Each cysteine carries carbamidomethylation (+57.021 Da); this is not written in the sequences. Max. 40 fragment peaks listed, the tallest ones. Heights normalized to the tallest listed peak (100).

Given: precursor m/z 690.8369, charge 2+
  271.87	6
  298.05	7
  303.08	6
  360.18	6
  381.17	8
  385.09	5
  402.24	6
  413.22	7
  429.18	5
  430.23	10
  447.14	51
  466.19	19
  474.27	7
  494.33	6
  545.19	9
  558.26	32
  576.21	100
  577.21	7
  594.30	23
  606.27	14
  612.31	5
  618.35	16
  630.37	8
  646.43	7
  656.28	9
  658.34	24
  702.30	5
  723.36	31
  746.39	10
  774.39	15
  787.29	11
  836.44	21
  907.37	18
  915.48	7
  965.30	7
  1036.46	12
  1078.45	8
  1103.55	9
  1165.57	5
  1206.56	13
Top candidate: AAMAEALEQYQR (99%)
PTMs: none; Cleavages seen: 8 of 11; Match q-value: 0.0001; Organism: Leishmania donovani; Residues whose order the peaks leave open: A1-A4
Matched peaks: 303.08 (y2); 466.19 (y3); 474.27 (b5); 545.19 (b6); 576.21 (y4-H2O); 594.30 (y4); 646.43 (y11-H2O²⁺); 658.34 (b7); 723.36 (y5); 787.29 (b8); 836.44 (y6); 907.37 (y7); 915.48 (b9); 1036.46 (y8); 1078.45 (b10); 1206.56 (b11)

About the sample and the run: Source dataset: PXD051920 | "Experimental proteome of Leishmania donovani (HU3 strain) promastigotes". Taxon: Leishmania donovani. Sample conditions: strain: HU3; material: promastigote cells; time: mid-logarithmic growth phase; medium: RPMI with 10% fetal bovine serum and hemin. The protease here was trypsin. Acquired on LTQ Orbitrap Velos. Fragment tolerance: 0.5 m/z.